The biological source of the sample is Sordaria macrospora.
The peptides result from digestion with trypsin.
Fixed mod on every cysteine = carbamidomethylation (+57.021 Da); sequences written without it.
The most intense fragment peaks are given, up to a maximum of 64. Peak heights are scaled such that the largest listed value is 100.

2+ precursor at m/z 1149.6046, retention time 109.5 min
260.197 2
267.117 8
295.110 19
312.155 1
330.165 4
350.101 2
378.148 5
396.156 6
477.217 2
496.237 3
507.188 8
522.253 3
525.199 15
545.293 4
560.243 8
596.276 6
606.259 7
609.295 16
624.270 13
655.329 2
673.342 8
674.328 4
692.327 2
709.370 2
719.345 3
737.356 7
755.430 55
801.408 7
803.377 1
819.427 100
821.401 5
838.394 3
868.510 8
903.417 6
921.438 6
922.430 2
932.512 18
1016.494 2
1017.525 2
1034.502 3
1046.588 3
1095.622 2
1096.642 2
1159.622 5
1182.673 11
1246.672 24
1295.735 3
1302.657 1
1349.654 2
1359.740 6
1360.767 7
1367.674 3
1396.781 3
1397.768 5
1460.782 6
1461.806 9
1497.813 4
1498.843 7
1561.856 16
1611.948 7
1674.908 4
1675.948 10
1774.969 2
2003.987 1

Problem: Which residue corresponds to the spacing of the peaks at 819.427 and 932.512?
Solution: The interval measures 113.085 and matches leucine or isoleucine (L/I), residue mass 113.084.

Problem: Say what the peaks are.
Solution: y2 = 260.197, a2 = 267.117, b2 = 295.110, internal TEV-H2O = 312.155, internal TEV = 330.165, internal SM(+15.99)D = 350.101, b3-H2O = 378.148, b3 = 396.156, b4-H2O = 507.188, y4 = 522.253, b4 = 525.199, y5-CH4SO = 545.293, a5 = 596.276, b5-H2O = 606.259, y5 = 609.295, b5 = 624.270, b6-H2O = 719.345, b6 = 737.356, y7-CH4SO = 755.430, y7-H2O = 801.408, y7 = 819.427, b7 = 838.394, y8-CH4SO = 868.510, b8-H2O = 921.438, y8 = 932.512, y10 = 1159.622, y11-CH4SO = 1182.673, y11 = 1246.672, b12-NH3 = 1349.654, y12 = 1359.740, y13 = 1460.782, y14 = 1561.856, y15 = 1674.908

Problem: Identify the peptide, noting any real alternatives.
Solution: M(+15.99)FTEVLTTISNIIPLSM(+15.99)DLK, 0.99

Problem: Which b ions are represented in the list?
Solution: b2, b3, b4, b5, b6 and b7.

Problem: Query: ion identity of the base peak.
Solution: Peak m/z 819.427 -> y7: the last 7 residues (PLSMDLK), charge 1+.

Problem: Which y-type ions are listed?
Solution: y2, y4, y5, y7, y8, y10, y11, y12, y13, y14 and y15.